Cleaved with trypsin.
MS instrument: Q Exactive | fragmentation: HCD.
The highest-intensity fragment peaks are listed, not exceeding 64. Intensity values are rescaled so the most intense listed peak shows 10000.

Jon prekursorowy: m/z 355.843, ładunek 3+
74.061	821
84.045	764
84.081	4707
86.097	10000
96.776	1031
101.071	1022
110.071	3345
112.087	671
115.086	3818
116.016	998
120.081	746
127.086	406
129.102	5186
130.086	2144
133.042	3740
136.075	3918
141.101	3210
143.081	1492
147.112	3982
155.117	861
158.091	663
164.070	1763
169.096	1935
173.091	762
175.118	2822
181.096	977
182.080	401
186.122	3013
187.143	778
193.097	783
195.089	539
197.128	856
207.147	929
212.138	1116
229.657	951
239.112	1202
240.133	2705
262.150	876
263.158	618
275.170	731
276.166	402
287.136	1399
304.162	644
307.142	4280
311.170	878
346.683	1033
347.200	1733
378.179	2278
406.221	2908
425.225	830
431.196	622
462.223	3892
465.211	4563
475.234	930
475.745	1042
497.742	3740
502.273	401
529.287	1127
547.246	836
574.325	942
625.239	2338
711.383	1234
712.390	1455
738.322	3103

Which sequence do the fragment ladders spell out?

A precursor at m/z 355.843 with charge 3+ means a neutral mass of 1064.507 Da.

y series from the C-terminal end, starting value H2O + H+ (19.018):
y1 147.112: +128.094 = K
y2 307.142: +160.030 = C(+57.02)
y3 378.179: +71.037 = A
y4 465.211: +87.032 = S
y5 625.239: +160.028 = C(+57.02)
y6 738.322: +113.083 = L/I
From the end of the y ladder to the whole peptide (MH+): 327.19 = an unassigned stretch

Sequence with mass gaps: {327.19}LC[Carbamidomethyl]SAC[Carbamidomethyl]K. Each L may be isoleucine.

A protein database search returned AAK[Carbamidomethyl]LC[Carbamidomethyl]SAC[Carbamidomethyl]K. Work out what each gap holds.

327.19: AAK[Carbamidomethyl], 327.191 by calculation
Its calculated mass is 1064.511 Da, and the precursor gives 1064.507.

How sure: fairly confident, 90%
Annotated peaks: y1^2 at 74.061 | K-17 immonium at 84.081 | L/I immonium at 86.097 | a2 at 115.086 | y1-18 at 129.102 | y1-17 at 130.086 | C(cam) immonium at 133.042 | b2 at 143.081 | y1 at 147.112 | b4-18^2 at 212.138 | y2 at 307.142 | b3-17 at 311.170 | y3 at 378.179 | y7^2 at 462.223 | y4 at 465.211 | y8^2 at 497.742 | y5 at 625.239 | y6 at 738.322